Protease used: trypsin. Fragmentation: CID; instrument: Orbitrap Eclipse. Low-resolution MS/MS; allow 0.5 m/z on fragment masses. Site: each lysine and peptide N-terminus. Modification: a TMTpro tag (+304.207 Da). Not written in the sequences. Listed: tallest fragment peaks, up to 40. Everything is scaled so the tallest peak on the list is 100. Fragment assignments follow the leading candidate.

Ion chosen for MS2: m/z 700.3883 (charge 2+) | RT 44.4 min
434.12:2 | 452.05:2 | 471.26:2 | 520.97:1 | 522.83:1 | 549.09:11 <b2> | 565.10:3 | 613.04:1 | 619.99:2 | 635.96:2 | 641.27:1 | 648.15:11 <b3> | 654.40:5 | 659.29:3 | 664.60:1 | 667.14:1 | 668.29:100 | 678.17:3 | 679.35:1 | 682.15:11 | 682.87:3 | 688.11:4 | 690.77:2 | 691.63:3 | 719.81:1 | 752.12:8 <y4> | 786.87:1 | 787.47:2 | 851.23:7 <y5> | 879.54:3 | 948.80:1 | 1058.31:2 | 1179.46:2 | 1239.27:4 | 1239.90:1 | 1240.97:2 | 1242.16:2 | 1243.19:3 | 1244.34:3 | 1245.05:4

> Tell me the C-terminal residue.
Lysine, K.

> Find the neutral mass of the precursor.
1398.762 Da = 2 × (m/z − 1.00728).

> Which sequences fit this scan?
* EDVPM(+15.99)GK [0.90]